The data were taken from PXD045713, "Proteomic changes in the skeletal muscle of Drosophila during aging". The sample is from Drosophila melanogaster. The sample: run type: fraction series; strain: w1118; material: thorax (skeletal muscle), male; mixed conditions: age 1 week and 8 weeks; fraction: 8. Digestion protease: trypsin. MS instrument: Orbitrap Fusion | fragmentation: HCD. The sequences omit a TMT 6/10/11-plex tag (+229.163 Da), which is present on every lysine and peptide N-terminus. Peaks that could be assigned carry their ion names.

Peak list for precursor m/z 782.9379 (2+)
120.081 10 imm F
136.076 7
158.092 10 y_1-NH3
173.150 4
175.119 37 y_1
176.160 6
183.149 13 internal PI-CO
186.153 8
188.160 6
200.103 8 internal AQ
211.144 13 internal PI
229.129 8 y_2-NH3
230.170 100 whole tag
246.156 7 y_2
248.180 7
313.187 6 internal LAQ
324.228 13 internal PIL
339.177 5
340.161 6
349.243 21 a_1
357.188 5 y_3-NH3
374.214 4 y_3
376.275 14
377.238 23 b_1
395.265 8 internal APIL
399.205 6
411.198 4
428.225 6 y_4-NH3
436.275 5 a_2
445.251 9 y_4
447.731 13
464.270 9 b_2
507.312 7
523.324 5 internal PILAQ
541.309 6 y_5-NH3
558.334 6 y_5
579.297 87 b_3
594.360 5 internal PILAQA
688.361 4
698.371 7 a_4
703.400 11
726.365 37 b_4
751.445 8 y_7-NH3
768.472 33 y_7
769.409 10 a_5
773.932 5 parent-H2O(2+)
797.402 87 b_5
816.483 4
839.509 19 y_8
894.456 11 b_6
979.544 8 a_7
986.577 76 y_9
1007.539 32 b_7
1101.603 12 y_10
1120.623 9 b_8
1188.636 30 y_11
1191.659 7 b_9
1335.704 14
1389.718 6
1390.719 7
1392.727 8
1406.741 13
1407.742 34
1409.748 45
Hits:
1. FSDFAPILAQAR (confidence 99%)
Cleavages seen: 11 of 11 | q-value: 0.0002 | Organism: Drosophila melanogaster | Observed mass: 1563.861 Da